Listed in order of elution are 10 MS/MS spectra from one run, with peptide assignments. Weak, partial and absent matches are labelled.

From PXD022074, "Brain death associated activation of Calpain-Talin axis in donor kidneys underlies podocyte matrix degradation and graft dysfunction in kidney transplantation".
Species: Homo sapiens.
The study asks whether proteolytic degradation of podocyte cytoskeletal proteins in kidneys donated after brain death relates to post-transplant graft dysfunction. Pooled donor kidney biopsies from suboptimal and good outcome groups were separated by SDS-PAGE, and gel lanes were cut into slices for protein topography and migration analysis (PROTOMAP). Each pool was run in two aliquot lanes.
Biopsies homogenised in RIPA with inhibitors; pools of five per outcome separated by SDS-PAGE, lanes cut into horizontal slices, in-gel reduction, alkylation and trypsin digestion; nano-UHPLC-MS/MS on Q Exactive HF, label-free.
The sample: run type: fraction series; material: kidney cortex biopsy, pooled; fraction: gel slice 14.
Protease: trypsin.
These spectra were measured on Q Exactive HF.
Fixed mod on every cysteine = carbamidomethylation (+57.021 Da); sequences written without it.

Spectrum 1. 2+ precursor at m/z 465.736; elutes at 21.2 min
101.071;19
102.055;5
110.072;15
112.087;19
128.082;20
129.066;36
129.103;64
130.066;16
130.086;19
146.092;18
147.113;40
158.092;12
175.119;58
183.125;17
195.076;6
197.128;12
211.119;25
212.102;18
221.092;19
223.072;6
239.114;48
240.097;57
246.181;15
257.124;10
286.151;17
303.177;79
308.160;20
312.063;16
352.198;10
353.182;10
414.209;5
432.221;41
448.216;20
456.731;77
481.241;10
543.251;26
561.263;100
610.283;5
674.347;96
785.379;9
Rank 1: QQIEEQR
Confidence in the match: secure
Bond coverage: 5 of 6
Fragment matches:
175.119,y1 +R
303.177,y2 +Q
432.221,y3 +E
561.263,y4 +E
674.347,y5 +I
257.124,b2 +QQ
158.092,y1-NH3
286.151,y2-NH3
414.209,y3-H2O
543.251,y4-H2O
785.379,y6-NH3
239.114,b2-H2O
240.097,b2-NH3
352.198,b3-H2O
353.182,b3-NH3
481.241,b4-H2O
610.283,b5-H2O
101.071,a1
456.731,precursor-H2O++
102.055,imm E
112.087,imm R-NH3

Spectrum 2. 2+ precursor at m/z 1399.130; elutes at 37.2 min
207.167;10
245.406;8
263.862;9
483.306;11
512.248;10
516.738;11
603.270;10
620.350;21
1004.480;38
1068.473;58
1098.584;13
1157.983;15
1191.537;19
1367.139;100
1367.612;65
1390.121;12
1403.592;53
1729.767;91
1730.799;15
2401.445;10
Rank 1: AVAQLHGM[Oxidation]EDPTQPDYEATSQSYSR
Confidence in the match: probable
Bond coverage: 6 of 24
Protein: Hydroxyproline dehydrogenase (PRODH2, Q9UF12)
Fragment matches:
512.248,y4
1191.537,y10
1403.592,y12 +PD
1729.767,y15 +PTQ
1157.983,y20++
620.350,b6
1068.473,b10
1004.480,b10-CH4SO
1390.121,precursor-H2O++

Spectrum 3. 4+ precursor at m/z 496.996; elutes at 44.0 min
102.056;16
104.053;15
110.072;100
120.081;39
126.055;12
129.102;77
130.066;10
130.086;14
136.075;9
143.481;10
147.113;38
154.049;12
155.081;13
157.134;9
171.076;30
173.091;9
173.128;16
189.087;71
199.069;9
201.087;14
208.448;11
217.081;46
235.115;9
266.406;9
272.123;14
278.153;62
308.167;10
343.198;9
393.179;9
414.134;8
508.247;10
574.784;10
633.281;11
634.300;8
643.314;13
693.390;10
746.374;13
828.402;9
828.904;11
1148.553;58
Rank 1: ISEAEAVHPVKNWMDMK
Confidence in the match: probable
Bond coverage: 6 of 16
Protein: Malonyl-CoA decarboxylase, mitochondrial (MLYCD, O95822)
Fragment matches:
147.113,y1 +K
278.153,y2 +M
393.179,y3 +D
1148.553,y9
574.784,y9++
643.314,y10++ +H
828.402,y14++
129.102,y1-H2O
130.086,y1-NH3
634.300,y10-H2O++
173.128,a2
173.091,EA-CO internal
189.087,SE-CO internal
201.087,EA internal
217.081,SE internal
272.123,AEA internal
102.056,imm E
104.053,imm M
110.072,imm H
828.904,y14++ 13C

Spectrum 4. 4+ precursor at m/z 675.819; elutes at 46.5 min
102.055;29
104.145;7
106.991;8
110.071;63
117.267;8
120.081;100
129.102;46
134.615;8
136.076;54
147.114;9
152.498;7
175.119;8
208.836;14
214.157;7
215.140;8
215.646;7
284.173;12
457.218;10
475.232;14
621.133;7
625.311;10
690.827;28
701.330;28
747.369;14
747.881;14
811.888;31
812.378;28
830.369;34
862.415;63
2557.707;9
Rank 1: KCVSPEEFTEIMNQREQFYHK
Confidence in the match: secure
Bond coverage: 10 of 20
Protein: Hydroxymethylglutaryl-CoA synthase, mitochondrial (HMGCS2, P54868)
Fragment matches:
147.114,y1 +K
284.173,y2 +H
625.311,y9++
690.827,y10++ +M
747.369,y11++ +I
811.888,y12++ +E
862.415,y13++ +T
475.232,b4
701.330,b6 +PE
830.369,b7 +E
129.102,y1-H2O
457.218,b4-H2O
102.055,imm E
110.071,imm H
120.081,imm F
136.076,imm Y

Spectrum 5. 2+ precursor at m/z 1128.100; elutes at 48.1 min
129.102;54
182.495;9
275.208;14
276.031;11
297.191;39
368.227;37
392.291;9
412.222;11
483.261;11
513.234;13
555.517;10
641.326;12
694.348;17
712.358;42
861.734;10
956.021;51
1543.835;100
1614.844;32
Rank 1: TQDPAKAPNTPDILEIEFKK
Confidence in the match: probable
Bond coverage: 5 of 19
Protein: Argininosuccinate synthase (ASS1, P00966)
Fragment matches:
275.208,y2 +KK
1543.835,y13
1614.844,y14 +A
956.021,y17++ +PAK
513.234,b5
641.326,b6 +K
712.358,b7 +A
129.102,y1-H2O
694.348,b7-H2O
297.191,PAK internal
368.227,PAKA internal
412.222,DPAK internal

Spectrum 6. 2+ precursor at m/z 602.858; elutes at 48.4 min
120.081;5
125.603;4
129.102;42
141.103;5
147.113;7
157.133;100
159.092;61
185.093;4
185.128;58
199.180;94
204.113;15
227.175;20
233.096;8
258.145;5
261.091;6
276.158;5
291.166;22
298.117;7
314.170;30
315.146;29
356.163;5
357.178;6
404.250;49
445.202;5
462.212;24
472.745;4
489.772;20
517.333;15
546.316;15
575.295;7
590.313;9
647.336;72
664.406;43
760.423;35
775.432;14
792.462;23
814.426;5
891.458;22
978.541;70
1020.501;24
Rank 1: IIWQFIKEK
Confidence in the match: secure
Bond coverage: 8 of 8
Protein: Isocitrate dehydrogenase [NADP], mitochondrial (IDH2, P48735)
Fragment matches:
147.113,y1 +K
276.158,y2 +E
404.250,y3 +K
517.333,y4 +I
664.406,y5 +F
792.462,y6 +Q
978.541,y7 +W
489.772,y7++
546.316,y8++ +I
227.175,b2 +II
129.102,y1-H2O
258.145,y2-H2O
775.432,y6-NH3
199.180,a2
315.146,WQ internal
462.212,WQF internal
575.295,IWQF internal
120.081,imm F
159.092,imm W
Probable second peptide in the scan: AIEMLGGELGSK (2+), giving b2 185.128, y3 291.166, b3 314.170, y6 590.313, y7 647.336, y8 760.423, y9 891.458, y10 1020.501

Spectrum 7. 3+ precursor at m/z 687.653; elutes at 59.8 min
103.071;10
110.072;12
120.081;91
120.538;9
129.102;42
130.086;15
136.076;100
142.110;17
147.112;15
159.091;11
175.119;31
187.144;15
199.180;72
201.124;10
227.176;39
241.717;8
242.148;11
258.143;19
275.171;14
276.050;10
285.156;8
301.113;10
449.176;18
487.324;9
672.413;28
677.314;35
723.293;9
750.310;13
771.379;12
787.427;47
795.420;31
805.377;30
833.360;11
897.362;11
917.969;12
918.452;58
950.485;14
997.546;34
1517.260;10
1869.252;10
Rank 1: MKIDDM[Oxidation]M[Oxidation]FVLQGQWMR
Confidence in the match: uncertain
Close rivals: M[Oxidation]KIDDMM[Oxidation]FVLQGQWMR (uncertain)
Protein: Cytochrome b-c1 complex subunit 1, mitochondrial (UQCRC1, P31930)
Fragment matches (first sequence):
175.119,y1 +R
677.314,y5
805.377,y6 +Q
918.452,y7 +L
750.310,b6
897.362,b7 +M[Oxidation]
449.176,b7++
120.081,imm F
159.091,imm W

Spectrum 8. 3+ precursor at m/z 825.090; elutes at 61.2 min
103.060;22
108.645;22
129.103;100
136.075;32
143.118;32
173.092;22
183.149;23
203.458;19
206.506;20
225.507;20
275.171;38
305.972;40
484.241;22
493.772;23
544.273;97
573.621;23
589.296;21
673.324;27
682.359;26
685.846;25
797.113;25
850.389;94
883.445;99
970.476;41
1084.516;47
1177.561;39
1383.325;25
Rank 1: VTKDGYADIVDVLNSPLEGPDQK
Confidence in the match: probable
Bond coverage: 8 of 22
Fragment matches:
275.171,y2 +QK
544.273,y5 +GPD
673.324,y6 +E
883.445,y8 +PL
970.476,y9 +S
1084.516,y10 +N
850.389,b8
1177.561,b11 +IVD
589.296,b11++
129.103,y1-H2O
484.241,b5-NH3
136.075,imm Y

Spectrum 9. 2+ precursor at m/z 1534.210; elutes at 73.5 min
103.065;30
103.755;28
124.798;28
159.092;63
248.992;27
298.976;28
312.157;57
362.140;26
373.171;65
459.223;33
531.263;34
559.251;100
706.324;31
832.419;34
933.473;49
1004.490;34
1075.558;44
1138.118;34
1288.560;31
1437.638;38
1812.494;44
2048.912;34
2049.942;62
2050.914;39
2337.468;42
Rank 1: DSGLWFPVDPGADASLCGM[Oxidation]AATGASGTNAVR
Confidence in the match: uncertain
Fragment matches:
832.419,y9
933.473,y10 +T
1075.558,y12 +AA
2050.914,y22
373.171,b4
559.251,b5 +W
706.324,b6 +F
312.157,PVD internal
459.223,FPVD internal
159.092,imm W

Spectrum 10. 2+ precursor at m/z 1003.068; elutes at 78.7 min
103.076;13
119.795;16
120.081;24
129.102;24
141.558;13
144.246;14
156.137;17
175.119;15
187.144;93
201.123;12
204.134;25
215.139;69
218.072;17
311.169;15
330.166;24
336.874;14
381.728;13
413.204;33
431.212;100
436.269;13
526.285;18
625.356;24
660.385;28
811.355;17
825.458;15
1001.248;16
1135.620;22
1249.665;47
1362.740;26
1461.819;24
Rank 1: TITDIVLNGTAFVTLEIGK
Confidence in the match: probable
Bond coverage: 8 of 18
Protein: 2,4-dienoyl-CoA reductase [(3E)-enoyl-CoA-producing], mitochondrial (DECR1, Q16698)
Fragment matches:
204.134,y2 +GK
660.385,y6
1135.620,y11
1249.665,y12 +N
1362.740,y13 +L
1461.819,y14 +V
215.139,b2 +TI
431.212,b4 +TD
129.102,y1-H2O
413.204,b4-H2O
526.285,b5-H2O
625.356,b6-H2O
187.144,a2
201.123,VT internal
120.081,imm F